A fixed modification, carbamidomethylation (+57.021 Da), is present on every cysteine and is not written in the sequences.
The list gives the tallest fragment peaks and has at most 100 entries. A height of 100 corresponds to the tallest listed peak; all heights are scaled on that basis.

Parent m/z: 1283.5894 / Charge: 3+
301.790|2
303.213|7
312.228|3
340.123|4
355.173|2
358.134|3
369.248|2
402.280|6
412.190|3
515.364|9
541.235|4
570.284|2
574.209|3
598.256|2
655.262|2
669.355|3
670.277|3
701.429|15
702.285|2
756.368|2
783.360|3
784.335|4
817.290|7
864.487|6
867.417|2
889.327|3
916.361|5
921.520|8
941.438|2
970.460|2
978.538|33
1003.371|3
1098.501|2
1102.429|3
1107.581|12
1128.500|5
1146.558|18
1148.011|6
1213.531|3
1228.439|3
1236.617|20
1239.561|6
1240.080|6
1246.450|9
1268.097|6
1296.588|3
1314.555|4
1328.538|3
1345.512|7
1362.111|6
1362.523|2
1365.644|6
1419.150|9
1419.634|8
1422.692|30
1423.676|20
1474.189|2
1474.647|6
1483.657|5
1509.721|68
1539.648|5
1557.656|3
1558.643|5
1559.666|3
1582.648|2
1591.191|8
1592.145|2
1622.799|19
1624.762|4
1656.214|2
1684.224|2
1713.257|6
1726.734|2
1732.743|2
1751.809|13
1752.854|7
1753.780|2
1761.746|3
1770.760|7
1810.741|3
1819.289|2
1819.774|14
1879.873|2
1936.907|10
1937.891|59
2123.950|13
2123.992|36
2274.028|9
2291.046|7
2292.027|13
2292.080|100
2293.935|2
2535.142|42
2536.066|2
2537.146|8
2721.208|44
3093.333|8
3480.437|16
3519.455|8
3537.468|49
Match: VLVGGGGESEQDWGGEPAWGEELSGEEEGGYGELVKR [near certain, 99%]
Elemental formula: C166H246N44O62
Calculated monoisotopic mass: 3847.7449 Da
Precursor mass error: +0.4 ppm
Intensity explained: 67%
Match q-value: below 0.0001
Source protein: Uncharacterized protein (SMACR_08935, A0A8S8ZPW9)
Position in protein: 288-324
Residues the ladder does not order: V1-V3, G5-E8, E10-D12, G15-E16, P17-A18, G20-E22, G32-E33, K36-R37
Fragment ions: 303.213 -> y2; 312.228 -> b3; 355.173 -> int PAW; 369.248 -> b4; 402.280 -> y3; 515.364 -> y4; 541.235 -> int PAWGE; 669.355 -> b8; 670.277 -> int PAWGEE; 701.429 -> y6; 864.487 -> y7; 867.417 -> b10-H2O; 921.520 -> y8; 978.538 -> y9; 1107.581 -> y10; 1128.500 -> b12; 1146.558 -> y21(2+); 1236.617 -> y11; 1239.561 -> y23(2+); 1268.097 -> y24(2+); 1296.588 -> b13-H2O; 1365.644 -> y12; 1422.692 -> y13; 1509.721 -> y14; 1539.648 -> b16-H2O; 1557.656 -> b16; 1622.799 -> y15; 1937.891 -> y18; 2123.992 -> y19; 2274.028 -> y21-H2O; 2292.080 -> y21; 2535.142 -> y24; 2721.208 -> y25; 3093.333 -> y28; 3519.455 -> y34-H2O; 3537.468 -> y34

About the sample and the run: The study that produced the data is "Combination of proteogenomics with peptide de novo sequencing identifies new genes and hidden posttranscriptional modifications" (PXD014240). Material from Sordaria macrospora was analysed. Sample details: strain: R19027 (wild type); genotype: wild type; genome: PRJNA391581; material: mycelium; time: 7 days; medium: BMM liquid medium; method: trypsin digestion, pH 8. The peptides come from proteins digested with trypsin.